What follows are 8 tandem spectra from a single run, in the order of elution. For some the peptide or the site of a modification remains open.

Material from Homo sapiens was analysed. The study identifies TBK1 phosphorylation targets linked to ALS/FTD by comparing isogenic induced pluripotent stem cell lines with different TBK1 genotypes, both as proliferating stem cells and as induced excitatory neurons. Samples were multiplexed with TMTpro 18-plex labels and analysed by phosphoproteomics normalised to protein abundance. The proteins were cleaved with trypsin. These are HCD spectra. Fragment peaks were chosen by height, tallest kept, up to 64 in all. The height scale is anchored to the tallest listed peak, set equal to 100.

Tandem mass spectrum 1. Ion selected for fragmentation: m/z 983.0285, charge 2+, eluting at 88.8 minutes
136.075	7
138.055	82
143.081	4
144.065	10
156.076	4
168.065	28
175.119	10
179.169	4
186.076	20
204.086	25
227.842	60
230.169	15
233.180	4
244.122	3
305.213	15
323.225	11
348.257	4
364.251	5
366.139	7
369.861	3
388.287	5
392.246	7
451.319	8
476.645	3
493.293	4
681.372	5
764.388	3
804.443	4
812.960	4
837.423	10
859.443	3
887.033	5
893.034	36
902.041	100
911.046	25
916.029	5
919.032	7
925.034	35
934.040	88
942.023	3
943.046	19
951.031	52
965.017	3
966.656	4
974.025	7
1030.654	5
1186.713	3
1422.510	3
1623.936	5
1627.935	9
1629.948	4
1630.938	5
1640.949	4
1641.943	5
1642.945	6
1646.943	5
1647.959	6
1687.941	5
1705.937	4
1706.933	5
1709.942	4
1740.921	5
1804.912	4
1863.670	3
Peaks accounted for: 305.213 = tag ion, 364.251 = a1, 392.246 = b1, 451.319 = y1, 493.293 = b2, 681.372 = b4, 837.423 = b6-98, 934.040 = p-98^2, 951.031 = p-64^2, 966.656 = y3-64, 974.025 = p-18^2, 1030.654 = y3, 1186.713 = y5-98
Putative peptide: (tmtpro)-STSTSS(ph)M(ox)K(tmtpro)K(tmtpro) 0.50; else (tmtpro)-STSTS(ph)SM(ox)K(tmtpro)K(tmtpro) 0.40
Observed mass: 1964.042 Da

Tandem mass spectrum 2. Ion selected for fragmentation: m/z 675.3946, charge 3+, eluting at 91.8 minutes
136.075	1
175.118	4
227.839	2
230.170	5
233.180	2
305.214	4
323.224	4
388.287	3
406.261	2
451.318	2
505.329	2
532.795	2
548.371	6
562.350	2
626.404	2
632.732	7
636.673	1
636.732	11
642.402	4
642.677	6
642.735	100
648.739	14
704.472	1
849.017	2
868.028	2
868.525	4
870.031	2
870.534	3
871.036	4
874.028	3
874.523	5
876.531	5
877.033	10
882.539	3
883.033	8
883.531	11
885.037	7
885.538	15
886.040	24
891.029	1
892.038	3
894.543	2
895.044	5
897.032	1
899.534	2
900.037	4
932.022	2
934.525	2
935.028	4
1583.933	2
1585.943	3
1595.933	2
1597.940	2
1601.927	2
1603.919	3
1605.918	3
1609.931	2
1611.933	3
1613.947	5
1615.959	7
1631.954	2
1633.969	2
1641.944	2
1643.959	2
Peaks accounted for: 305.214 = tag ion, 406.261 = b1, 451.318 = y1, 505.329 = b2, 548.371 = y2, 642.735 = p-98^3, 704.472 = y3
Putative peptide: (tmtpro)-TVS(ph)SK(tmtpro)ERPK(tmtpro) 0.55; else (tmtpro)-TVSS(ph)K(tmtpro)ERPK(tmtpro) 0.40
Observed mass: 2023.162 Da

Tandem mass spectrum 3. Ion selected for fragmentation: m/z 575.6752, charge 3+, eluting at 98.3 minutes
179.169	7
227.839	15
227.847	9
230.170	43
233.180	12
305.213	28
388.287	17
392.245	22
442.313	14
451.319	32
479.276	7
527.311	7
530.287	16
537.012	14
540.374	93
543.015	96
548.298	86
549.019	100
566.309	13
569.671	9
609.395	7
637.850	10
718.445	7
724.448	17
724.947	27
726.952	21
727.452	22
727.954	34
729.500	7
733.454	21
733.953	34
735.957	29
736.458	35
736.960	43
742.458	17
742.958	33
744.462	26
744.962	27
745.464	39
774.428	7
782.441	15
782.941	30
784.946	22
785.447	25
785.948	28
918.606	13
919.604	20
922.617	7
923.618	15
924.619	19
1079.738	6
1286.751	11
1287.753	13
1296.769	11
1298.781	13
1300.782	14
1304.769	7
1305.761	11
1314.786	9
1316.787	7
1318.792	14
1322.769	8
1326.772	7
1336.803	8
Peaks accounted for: 305.213 = tag ion, 392.245 = b1, 442.313 = y2^2, 451.319 = y1, 479.276 = b2, 540.374 = y4^2, 543.015 = p-98^3, 548.298 = b3-98, 569.671 = p-18^3, 637.850 = b6^2, 1079.738 = y4
Putative peptide: (tmtpro)-SSS(ph)PVK(tmtpro)K(tmtpro) 0.98
Share of listed intensity explained: 28%
Observed mass: 1724.004 Da

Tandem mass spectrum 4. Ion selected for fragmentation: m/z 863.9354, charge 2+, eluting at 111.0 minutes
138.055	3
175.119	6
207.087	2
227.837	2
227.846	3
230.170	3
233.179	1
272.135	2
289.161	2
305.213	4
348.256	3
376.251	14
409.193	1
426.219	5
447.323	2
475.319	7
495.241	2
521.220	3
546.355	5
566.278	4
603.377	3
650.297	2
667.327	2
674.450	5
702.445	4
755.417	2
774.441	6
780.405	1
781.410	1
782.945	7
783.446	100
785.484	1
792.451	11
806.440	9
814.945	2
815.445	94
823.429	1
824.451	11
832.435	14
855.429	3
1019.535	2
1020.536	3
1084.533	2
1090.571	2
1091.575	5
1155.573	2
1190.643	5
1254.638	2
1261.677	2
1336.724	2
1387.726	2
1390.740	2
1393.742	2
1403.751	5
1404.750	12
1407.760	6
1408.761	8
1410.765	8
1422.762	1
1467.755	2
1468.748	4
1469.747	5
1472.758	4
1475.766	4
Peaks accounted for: 175.119 = y1, 272.135 = y2-17, 289.161 = y2, 305.213 = tag ion, 348.256 = a1, 376.251 = b1, 409.193 = y3-17, 426.219 = y3, 447.323 = a2, 475.319 = b2, 495.241 = y4-98, 546.355 = b3, 566.278 = y5-98, 603.377 = b4, 667.327 = y6-98, 674.450 = a5, 702.445 = b5, 780.405 = y7-98, 785.484 = b6-64, 814.945 = p-98^2
Putative peptide: (tmtpro)-AVAGVM(ox)ITAS(ph)HNR 0.95
Share of listed intensity explained: 17%
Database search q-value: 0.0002
Observed mass: 1725.856 Da

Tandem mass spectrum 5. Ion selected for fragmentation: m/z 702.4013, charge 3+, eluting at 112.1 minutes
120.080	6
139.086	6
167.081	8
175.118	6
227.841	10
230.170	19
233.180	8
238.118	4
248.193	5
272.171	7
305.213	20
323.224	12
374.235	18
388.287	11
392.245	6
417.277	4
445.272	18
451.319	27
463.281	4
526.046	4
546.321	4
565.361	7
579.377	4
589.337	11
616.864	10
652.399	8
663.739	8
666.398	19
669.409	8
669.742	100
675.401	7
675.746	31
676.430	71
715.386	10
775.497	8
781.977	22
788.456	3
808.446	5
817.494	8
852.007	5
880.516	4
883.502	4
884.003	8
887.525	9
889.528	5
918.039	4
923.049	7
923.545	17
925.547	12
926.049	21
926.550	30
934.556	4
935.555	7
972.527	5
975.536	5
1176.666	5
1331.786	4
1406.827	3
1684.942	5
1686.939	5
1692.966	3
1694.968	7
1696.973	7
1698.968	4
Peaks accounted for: 305.213 = tag ion, 445.272 = b2-98, 451.319 = y1, 579.377 = y2, 616.864 = b8-98^2, 666.398 = b9-98^2, 669.742 = p-98^3, 676.430 = y3, 715.386 = b9^2, 775.497 = y4, 781.977 = y10^2, 788.456 = int. PGGGSK(tmtpro), 817.494 = y11^2, 1331.786 = b9-98
Putative peptide: (tmtpro)-S(ph)APGGGSK(tmtpro)VPQK(tmtpro) 0.70; else (tmtpro)-SAPGGGS(ph)K(tmtpro)VPQK(tmtpro) 0.30
Observed mass: 2104.182 Da

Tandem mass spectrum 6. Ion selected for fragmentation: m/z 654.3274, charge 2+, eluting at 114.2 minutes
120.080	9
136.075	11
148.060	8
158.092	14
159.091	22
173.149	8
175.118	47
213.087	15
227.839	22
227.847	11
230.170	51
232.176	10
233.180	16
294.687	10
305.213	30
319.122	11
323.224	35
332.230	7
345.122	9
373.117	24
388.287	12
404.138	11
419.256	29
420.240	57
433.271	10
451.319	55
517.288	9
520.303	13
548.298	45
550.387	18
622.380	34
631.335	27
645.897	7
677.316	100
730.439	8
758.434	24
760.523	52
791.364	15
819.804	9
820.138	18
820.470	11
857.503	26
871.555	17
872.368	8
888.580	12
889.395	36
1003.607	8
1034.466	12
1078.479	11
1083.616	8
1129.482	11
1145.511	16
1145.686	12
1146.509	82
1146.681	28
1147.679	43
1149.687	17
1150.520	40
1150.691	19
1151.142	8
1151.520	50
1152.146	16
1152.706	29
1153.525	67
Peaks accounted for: 158.092 = y1-17, 159.091 = immonium W, 175.118 = y1, 305.213 = tag ion, 373.117 = int. PDC(cam), 404.138 = int. C(cam)WG, 419.256 = b1, 517.288 = y4, 631.335 = b3, 677.316 = y5, 791.364 = b4, 872.368 = y7-17, 889.395 = y7, 1034.466 = b6
Putative peptide: (tmtpro)-NPDC(cam)WGVR 0.99
Share of listed intensity explained: 25%
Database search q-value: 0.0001
Observed mass: 1306.640 Da

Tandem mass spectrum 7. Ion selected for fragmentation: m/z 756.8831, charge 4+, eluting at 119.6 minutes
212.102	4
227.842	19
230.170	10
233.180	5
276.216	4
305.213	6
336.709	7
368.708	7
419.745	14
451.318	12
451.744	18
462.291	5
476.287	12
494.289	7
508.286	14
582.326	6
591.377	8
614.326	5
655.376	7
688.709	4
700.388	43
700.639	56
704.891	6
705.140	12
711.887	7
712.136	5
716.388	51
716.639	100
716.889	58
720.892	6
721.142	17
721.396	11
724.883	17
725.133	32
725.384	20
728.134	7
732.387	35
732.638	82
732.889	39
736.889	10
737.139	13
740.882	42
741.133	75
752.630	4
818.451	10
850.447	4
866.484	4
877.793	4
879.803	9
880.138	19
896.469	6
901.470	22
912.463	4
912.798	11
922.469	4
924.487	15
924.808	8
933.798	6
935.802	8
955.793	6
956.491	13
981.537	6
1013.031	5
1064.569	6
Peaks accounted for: 305.213 = tag ion, 368.708 = b3^2, 451.318 = y1, 451.744 = b5-98^2, 508.286 = b6-98^2, 591.377 = y3-64, 614.326 = b8-98^2, 655.376 = y3, 732.387 = p-98^4, 732.638 = p-98^4 M+1, 732.889 = p-98^4 M+2, 740.882 = p-64^4, 741.133 = p-64^4 M+1, 752.630 = p-17^4, 818.451 = y13-64^2, 850.447 = y13^2, 866.484 = y6-64, 924.487 = y15-64^2, 956.491 = y15^2, 1013.031 = y16^2
Putative peptide: (tmtpro)-M(ox)QRPS(ph)LPDLSRPNTTSSTGM(ox)K(tmtpro) 0.90
Share of listed intensity explained: 37%
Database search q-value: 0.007
Observed mass: 3023.503 Da

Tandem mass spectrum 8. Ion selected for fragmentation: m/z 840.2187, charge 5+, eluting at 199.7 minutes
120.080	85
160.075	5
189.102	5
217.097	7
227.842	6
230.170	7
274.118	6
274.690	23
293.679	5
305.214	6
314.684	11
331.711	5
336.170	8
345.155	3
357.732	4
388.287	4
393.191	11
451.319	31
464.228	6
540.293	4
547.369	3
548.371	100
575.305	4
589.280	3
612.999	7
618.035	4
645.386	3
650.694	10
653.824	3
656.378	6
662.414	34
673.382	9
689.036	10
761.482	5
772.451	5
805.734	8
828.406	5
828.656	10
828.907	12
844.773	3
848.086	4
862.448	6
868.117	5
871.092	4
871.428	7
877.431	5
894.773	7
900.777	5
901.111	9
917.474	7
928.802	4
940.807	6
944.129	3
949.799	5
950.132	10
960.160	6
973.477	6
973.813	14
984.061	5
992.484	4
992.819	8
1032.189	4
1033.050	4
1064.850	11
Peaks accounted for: 120.080 = immonium F, 274.690 = y2^2, 305.214 = tag ion, 331.711 = y3^2, 357.732 = b4-98^2, 451.319 = y1, 540.293 = b7-98^2, 548.371 = y2, 575.305 = b9^3, 589.280 = b7^2, 612.999 = b10^3, 645.386 = y3-17, 650.694 = b11^3, 662.414 = y3, 689.036 = b12^3, 761.482 = y4, 828.406 = y12^2, 848.086 = b16^3, 862.448 = b9^2, 984.061 = b12-98^2, 1033.050 = b12^2
Putative peptide: (tmtpro)-ARLS(ph)YSDK(tmtpro)NLIDSM(ox)DQS(ph)AFAGFSFVNPK(tmtpro) 0.30; else (tmtpro)-ARLS(ph)YSDK(tmtpro)NLIDSM(ox)DQSAFAGFS(ph)FVNPK(tmtpro) 0.30; else (tmtpro)-ARLS(ph)YSDK(tmtpro)NLIDS(ph)M(ox)DQSAFAGFSFVNPK(tmtpro) 0.20; else another sequence or form 0.20
Observed mass: 4196.057 Da